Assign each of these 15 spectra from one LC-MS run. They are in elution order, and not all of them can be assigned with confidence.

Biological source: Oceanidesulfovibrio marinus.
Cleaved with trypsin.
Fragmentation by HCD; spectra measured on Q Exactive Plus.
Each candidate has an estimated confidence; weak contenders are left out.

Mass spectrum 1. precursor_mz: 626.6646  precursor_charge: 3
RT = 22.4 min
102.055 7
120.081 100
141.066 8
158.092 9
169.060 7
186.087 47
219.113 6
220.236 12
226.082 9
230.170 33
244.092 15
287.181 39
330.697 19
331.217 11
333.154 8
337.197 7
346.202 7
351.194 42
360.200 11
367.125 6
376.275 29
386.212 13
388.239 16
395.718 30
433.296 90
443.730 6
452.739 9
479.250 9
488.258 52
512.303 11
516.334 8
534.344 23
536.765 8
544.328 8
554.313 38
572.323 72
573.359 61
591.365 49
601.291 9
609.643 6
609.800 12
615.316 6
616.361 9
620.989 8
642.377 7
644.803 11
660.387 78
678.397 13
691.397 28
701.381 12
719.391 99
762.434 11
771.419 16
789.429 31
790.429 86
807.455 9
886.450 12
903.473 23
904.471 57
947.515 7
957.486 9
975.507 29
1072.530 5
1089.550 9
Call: not identified

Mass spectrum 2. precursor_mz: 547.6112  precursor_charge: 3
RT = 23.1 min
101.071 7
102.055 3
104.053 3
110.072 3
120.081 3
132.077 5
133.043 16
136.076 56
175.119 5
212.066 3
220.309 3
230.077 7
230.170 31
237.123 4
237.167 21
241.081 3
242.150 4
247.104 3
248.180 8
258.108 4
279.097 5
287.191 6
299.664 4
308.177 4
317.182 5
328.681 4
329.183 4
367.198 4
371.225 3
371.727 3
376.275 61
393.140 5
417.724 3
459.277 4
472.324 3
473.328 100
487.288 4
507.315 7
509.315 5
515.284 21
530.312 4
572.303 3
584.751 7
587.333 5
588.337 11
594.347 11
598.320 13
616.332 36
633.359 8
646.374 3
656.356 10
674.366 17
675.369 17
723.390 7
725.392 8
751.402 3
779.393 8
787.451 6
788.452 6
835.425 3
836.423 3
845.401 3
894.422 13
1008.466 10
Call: [TMT6plex]-GPMTYN[Deamidated]NC[Carbamidomethyl]PK[TMT6plex]
Confidence in the match: high, 95%
Other candidates: n/a
Assignments: 104.053 (imm(M)); 133.043 (imm(C(cam))); 136.076 (imm(Y)); 230.077 (int N[Deamidated]N); 230.170 (whole tag); 237.167 (y2(2+)); 279.097 (int YN[Deamidated]); 287.191 (b1); 317.182 (y3(2+)); 376.275 (y1); 393.140 (int YN[Deamidated]N); 473.328 (y2); 487.288 (a3); 515.284 (b3); 588.337 (a4); 598.320 (b4-H2O); 616.332 (b4); 633.359 (y3); 751.402 (a5); 779.393 (b5); 845.401 (y5-NH3); 894.422 (b6); 1008.466 (b7)

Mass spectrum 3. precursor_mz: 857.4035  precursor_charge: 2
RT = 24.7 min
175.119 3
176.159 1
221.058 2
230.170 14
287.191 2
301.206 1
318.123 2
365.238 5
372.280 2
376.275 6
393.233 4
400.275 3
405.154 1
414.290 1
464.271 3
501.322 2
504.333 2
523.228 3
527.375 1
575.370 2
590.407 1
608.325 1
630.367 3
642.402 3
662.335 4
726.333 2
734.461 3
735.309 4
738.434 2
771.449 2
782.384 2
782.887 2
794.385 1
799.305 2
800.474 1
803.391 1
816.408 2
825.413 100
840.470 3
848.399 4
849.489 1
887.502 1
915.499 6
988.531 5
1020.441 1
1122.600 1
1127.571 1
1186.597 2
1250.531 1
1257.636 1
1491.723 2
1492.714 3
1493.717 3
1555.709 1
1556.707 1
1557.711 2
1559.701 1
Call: [TMT6plex]-GLTEGLDM[Oxidation]ETSC[Carbamidomethyl]R
Confidence in the match: high, 90%
Other candidates: n/a
Assignments: 175.119 (y1); 230.170 (whole tag); 287.191 (b1); 318.123 (y2-NH3); 372.280 (a2); 400.275 (b2); 405.154 (y3-NH3); 501.322 (b3); 523.228 (y4); 630.367 (b4); 735.309 (y6-CH4SO); 799.305 (y6); 800.474 (b6); 848.399 (precursor-H2O(2+)); 887.502 (a7); 915.499 (b7); 1020.441 (y9-CH4SO); 1127.571 (b9-CH4SO); 1250.531 (y11-CH4SO)

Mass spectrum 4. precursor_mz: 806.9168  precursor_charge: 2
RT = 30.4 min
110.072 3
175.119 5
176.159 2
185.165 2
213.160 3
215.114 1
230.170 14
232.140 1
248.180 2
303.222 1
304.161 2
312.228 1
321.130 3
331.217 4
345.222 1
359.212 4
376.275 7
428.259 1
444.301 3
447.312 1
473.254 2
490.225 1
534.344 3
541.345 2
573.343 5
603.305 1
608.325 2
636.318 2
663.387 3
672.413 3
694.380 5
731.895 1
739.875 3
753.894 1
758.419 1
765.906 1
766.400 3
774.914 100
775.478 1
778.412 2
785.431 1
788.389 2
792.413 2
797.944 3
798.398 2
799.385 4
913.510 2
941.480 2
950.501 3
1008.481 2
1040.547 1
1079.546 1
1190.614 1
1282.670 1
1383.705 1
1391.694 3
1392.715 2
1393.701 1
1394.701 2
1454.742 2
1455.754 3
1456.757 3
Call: [TMT6plex]-Q[Deamidated]NYGVSEM[Oxidation]LIGR
Confidence in the match: high, 85%
Other candidates: n/a
Assignments: 175.119 (y1); 215.114 (y2-NH3); 230.170 (whole tag); 232.140 (y2); 331.217 (a1); 345.222 (y3); 359.212 (b1); 473.254 (b2); 541.345 (y5-CH4SO); 608.325 (a3); 636.318 (b3); 774.914 (precursor-CH4SO(2+)); 792.413 (b5); 798.398 (precursor-NH3(2+)); 913.510 (y9-CH4SO); 1008.481 (b7); 1190.614 (y11-CH4SO)

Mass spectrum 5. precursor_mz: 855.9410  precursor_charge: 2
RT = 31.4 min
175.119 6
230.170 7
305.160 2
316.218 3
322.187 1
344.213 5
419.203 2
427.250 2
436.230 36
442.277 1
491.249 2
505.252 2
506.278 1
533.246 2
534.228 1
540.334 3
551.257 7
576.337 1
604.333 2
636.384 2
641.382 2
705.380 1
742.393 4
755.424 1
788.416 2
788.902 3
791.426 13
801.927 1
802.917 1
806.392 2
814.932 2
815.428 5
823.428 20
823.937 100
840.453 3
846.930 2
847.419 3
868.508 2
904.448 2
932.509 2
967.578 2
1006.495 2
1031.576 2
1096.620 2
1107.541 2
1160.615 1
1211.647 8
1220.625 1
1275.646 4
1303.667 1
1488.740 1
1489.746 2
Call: [TMT6plex]-NM[Oxidation]LTGGIVEN[Deamidated]NFR
Confidence in the match: very high, 99%
Other candidates: n/a
Assignments: 175.119 (y1); 230.170 (whole tag); 305.160 (y2-NH3); 316.218 (a1); 322.187 (y2); 344.213 (b1); 419.203 (y3-NH3); 427.250 (b2-CH4SO); 436.230 (y3); 491.249 (b2); 533.246 (y4-H2O); 534.228 (y4-NH3); 540.334 (b3-CH4SO); 551.257 (y4); 576.337 (a3); 604.333 (b3); 641.382 (b4-CH4SO); 705.380 (b4); 755.424 (b6-CH4SO); 823.937 (precursor-CH4SO(2+)); 846.930 (precursor-H2O(2+)); 847.419 (precursor-NH3(2+)); 868.508 (b7-CH4SO); 932.509 (b7); 967.578 (b8-CH4SO); 1006.495 (y9); 1031.576 (b8); 1096.620 (b9-CH4SO); 1107.541 (y10); 1160.615 (b9); 1211.647 (b10-CH4SO); 1220.625 (y11); 1275.646 (b10); 1303.667 (y12-CH4SO)

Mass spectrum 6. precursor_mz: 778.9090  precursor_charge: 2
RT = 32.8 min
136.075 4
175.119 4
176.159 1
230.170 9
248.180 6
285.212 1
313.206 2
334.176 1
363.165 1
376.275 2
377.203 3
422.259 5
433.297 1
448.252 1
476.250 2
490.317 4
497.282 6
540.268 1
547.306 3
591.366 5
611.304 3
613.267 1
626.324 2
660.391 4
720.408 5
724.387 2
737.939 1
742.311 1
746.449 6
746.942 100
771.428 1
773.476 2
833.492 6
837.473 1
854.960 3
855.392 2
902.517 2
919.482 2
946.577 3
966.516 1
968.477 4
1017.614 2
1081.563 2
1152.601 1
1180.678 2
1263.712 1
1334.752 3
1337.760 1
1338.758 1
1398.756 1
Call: LGYAAIIIEGEHDR
Confidence in the match: high, 90%
Other candidates: n/a
Assignments: 136.075 (imm(Y)); 175.119 (y1); 334.176 (b3); 448.252 (a5); 476.250 (b5); 613.267 (y5); 742.311 (y6); 855.392 (y7); 968.477 (y8); 1081.563 (y9); 1152.601 (y10)

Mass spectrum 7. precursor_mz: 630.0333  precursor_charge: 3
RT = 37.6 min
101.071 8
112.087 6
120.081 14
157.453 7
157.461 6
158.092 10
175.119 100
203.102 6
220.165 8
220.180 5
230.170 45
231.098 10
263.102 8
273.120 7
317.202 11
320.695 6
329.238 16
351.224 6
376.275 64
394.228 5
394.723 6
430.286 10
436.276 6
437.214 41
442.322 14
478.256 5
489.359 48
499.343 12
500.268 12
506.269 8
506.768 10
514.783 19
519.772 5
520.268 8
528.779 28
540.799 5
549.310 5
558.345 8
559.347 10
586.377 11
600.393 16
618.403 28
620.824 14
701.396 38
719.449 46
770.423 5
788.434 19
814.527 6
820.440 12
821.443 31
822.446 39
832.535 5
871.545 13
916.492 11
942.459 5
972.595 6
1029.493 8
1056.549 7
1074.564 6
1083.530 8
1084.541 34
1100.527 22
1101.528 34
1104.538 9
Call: [TMT6plex]-VLGSDSQT[Dehydrated]GITEIK[TMT6plex]
Confidence in the match: moderate, 75%
Other candidates: n/a
Assignments: 101.071 (imm(Q)); 230.170 (whole tag); 329.238 (b1); 351.224 (y4-H2O(2+)); 376.275 (y1); 436.276 (y6-H2O(2+)); 442.322 (b2); 489.359 (y2); 499.343 (b3); 586.377 (b4); 600.393 (y3-H2O); 618.403 (y3); 701.396 (b5); 719.449 (y4); 770.423 (b6-H2O); 788.434 (b6); 814.527 (y5-H2O); 832.535 (y5); 871.545 (y6-H2O); 916.492 (b7); 972.595 (y7); 1056.549 (b9)

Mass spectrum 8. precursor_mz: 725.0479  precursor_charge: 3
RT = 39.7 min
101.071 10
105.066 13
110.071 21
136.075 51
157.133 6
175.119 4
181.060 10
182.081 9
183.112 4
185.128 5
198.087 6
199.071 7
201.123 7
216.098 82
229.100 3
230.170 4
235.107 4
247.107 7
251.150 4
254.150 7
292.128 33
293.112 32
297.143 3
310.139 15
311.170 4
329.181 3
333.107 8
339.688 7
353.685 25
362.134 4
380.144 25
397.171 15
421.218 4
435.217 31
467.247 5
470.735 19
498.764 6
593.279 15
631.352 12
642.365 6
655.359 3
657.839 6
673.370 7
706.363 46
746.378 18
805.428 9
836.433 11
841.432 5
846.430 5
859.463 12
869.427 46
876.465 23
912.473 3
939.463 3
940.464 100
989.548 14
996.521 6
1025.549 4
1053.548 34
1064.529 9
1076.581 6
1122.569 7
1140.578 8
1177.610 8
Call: [TMT6plex]-DLQSYPMIHLN[Deamidated]GTGAVAR
Confidence in the match: high, 90%
Other candidates: n/a
Assignments: 101.071 (imm(Q)); 110.071 (imm(H)); 136.075 (imm(Y)); 175.119 (y1); 230.170 (whole tag); 498.764 (y10(2+)); 631.352 (y7); 655.359 (b4-H2O); 657.839 (b9(2+)); 673.370 (b4); 746.378 (y8); 836.433 (b5); 859.463 (y9); 996.521 (y10); 1064.529 (b7); 1177.610 (b8)

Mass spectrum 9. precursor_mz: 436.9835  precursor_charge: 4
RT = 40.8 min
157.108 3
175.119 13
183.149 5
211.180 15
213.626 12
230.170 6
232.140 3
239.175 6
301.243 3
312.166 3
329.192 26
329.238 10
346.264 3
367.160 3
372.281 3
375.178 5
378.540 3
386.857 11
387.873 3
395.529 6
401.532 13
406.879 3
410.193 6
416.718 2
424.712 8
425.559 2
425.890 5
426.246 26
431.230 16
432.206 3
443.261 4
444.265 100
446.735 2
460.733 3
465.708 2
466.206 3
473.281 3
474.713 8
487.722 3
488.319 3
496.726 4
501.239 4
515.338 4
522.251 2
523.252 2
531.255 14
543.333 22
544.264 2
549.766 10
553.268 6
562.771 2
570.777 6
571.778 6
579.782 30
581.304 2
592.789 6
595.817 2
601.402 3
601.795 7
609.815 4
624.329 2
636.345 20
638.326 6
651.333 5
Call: [TMT6plex]-VDVPIELQGTPPGR with a calcium ion in place of two protons (+37.947 Da); the site is not settled
Confidence in the match: high, 90%
Other candidates: n/a
Assignments: 157.108 (y1-H2O); 175.119 (y1); 213.626 (y4(2+)); 230.170 (whole tag); 232.140 (y2); 301.243 (a1); 312.166 (y3-NH3); 329.192 (y3); 329.238 (b1); 426.246 (y4); 444.265 (b2); 487.722 (y9-H2O(2+)); 496.726 (y9(2+)); 515.338 (a3); 543.333 (b3); 544.264 (y10-H2O(2+)); 553.268 (y10(2+)); 592.789 (y11-H2O(2+)); 601.795 (y11(2+)); 651.333 (y12(2+))

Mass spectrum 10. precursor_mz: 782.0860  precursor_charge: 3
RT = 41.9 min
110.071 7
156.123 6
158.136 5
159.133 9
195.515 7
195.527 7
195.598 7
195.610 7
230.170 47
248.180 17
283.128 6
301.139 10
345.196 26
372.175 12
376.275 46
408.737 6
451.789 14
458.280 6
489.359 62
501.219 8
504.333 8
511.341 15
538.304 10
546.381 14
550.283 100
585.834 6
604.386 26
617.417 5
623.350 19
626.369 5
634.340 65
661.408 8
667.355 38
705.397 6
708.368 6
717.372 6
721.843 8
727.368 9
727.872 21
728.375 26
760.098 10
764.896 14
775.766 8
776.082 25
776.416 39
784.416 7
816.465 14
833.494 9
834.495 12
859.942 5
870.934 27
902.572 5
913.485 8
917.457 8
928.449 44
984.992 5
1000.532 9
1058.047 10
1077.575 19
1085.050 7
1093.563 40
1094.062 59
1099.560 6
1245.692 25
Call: unassigned

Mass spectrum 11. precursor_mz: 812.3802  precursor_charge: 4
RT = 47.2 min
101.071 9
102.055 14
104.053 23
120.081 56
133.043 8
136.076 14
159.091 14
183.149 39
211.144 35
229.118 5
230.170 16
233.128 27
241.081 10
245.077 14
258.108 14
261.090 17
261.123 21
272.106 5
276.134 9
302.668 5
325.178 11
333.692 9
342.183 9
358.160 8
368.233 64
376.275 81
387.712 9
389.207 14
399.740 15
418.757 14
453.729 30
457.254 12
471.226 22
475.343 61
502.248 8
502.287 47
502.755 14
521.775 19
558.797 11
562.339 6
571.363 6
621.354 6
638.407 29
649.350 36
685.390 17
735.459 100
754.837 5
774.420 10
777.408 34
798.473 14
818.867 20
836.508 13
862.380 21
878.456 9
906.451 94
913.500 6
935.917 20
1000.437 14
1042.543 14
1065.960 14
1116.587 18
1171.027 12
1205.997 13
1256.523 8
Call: [TMT6plex]-GSQFQEPLMEFSGAC[Carbamidomethyl]SGC[Carbamidomethyl]GETPYVK[TMT6plex] and a sodium ion in place of a proton (+21.982 Da), position not fixed by the fragments
Confidence in the match: high, 90%
Other candidates: n/a
Assignments: 101.071 (imm(Q)); 102.055 (imm(E)); 104.053 (imm(M)); 120.081 (imm(F)); 133.043 (imm(C(cam))); 136.076 (imm(Y)); 183.149 (int PL-CO); 211.144 (int PL); 230.170 (whole tag); 233.128 (int PY-CO); 258.108 (int QE); 261.090 (int ME); 261.123 (int PY); 276.134 (int QF); 342.183 (int PLM); 368.233 (y4(2+)); 376.275 (y1); 418.757 (y5(2+)); 471.226 (int EPLM); 475.343 (y2); 502.287 (b3); 621.354 (a4); 638.407 (y3); 649.350 (b4); 735.459 (y4); 754.837 (y11(2+)); 777.408 (b5); 818.867 (y13(2+)); 836.508 (y5); 862.380 (y14(2+)); 878.456 (a6); 906.451 (b6); 935.917 (y15(2+)); 1000.437 (y16(2+)); 1065.960 (y17(2+)); 1116.587 (b8); 1171.027 (y19(2+))

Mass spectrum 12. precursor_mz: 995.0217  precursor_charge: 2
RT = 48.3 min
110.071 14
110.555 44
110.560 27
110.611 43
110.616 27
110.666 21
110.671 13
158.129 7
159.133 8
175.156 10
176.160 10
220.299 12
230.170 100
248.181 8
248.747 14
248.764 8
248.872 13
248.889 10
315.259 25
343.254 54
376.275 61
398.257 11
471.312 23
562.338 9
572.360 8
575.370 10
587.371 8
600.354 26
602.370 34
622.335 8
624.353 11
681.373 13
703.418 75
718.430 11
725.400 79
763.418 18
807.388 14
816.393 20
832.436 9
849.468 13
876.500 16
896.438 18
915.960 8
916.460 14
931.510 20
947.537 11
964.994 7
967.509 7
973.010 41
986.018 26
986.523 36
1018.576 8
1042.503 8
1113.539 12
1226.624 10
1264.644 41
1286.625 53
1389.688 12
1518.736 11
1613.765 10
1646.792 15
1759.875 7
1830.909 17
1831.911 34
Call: [TMT6plex]-IQEYLAAMDTPEK[TMT6plex] plus a sodium ion in place of a proton (+21.982 Da), site not determined
Confidence in the match: high, 90%
Other candidates: n/a
Assignments: 230.170 (whole tag); 315.259 (a1); 343.254 (b1); 376.275 (y1); 471.312 (b2); 572.360 (a3); 600.354 (b3); 602.370 (y3); 703.418 (y4); 763.418 (b4); 876.500 (b5); 947.537 (b6); 986.018 (precursor-H2O(2+)); 986.523 (precursor-H2O(2+) M+1); 1018.576 (b7); 1042.503 (y7); 1113.539 (y8); 1226.624 (y9); 1286.625 (b9); 1389.688 (y10); 1518.736 (y11); 1613.765 (b12); 1646.792 (y12)

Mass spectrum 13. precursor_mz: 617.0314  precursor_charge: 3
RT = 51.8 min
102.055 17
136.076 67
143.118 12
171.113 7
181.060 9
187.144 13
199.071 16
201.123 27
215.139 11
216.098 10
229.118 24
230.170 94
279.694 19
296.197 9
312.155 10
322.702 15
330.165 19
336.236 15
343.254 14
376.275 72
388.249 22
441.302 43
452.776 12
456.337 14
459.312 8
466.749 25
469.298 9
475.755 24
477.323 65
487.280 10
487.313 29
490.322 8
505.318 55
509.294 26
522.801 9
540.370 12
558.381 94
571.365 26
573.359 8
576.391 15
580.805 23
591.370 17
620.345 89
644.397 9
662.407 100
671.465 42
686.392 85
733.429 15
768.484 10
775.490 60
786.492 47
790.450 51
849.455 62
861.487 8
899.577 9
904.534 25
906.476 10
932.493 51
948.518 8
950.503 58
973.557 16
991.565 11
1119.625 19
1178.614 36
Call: unassigned

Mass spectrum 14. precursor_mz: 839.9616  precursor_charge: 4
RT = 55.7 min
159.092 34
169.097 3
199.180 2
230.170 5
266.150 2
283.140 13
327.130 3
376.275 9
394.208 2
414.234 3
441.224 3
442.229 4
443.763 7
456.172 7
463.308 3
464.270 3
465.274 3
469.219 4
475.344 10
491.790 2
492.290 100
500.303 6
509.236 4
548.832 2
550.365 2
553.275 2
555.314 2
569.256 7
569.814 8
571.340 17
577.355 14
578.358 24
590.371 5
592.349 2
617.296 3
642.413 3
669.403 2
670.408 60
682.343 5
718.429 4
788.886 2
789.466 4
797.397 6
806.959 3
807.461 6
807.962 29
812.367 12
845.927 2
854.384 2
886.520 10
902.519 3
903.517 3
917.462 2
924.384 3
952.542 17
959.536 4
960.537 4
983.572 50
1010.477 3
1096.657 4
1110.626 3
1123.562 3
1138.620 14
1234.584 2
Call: [TMT6plex]-NGVAVPANWPDNELIGN[Deamidated]GVIIPPAQDVK[TMT6plex]
Confidence in the match: high, 85%
Other candidates: n/a
Assignments: 159.092 (imm(W)); 169.097 (int PA); 230.170 (whole tag); 266.150 (int PPA); 283.140 (int PAN); 327.130 (int PDN); 376.275 (y1); 394.208 (int PPAQ); 443.763 (y6(2+)); 456.172 (int PDNE); 469.219 (int PANW); 475.344 (y2); 492.290 (y7(2+)); 500.303 (b3); 509.236 (int PPAQD); 548.832 (y8(2+)); 569.256 (int PDNEL); 571.340 (b4); 590.371 (y3); 642.413 (a5); 670.408 (b5); 682.343 (int PDNELI); 718.429 (y4); 789.466 (y5); 886.520 (y6); 952.542 (b8); 983.572 (y7); 1096.657 (y8); 1110.626 (a9); 1138.620 (b9)

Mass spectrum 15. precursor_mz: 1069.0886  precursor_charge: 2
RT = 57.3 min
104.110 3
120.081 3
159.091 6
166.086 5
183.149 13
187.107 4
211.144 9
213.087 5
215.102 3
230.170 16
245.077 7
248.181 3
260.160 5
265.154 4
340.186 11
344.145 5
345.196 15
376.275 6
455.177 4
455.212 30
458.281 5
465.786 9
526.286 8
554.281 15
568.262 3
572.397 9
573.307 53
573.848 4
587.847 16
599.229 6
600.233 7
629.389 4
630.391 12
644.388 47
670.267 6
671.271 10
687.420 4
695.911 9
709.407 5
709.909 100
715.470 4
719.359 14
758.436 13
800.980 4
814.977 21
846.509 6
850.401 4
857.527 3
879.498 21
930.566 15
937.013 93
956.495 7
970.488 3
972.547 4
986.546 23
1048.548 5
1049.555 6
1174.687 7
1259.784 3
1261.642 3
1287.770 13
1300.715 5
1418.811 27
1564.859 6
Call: [TMT6plex]-DIDK[TMT6plex]PFLMPIEDVF
Confidence in the match: very high, 99%
Other candidates: n/a
Assignments: 120.081 (imm(F)); 166.086 (y1); 183.149 (int PI-CO); 187.107 (int DV-CO); 211.144 (int PI); 215.102 (int DV); 230.170 (whole tag); 245.077 (int ED); 265.154 (y2); 340.186 (int PIE); 344.145 (int EDV); 345.196 (b1); 455.212 (int PIED); 458.281 (b2); 554.281 (int PIEDV); 573.307 (b3); 644.388 (b7(2+)); 709.909 (b8(2+)); 715.470 (int K[TMT6plex]PFL); 719.359 (y6); 758.436 (b9(2+)); 814.977 (b10(2+)); 850.401 (y7); 879.498 (b11(2+)); 930.566 (b4); 937.013 (b12(2+)); 986.546 (b13(2+)); 1174.687 (b6); 1287.770 (b7); 1418.811 (b8); 1564.859 (y11)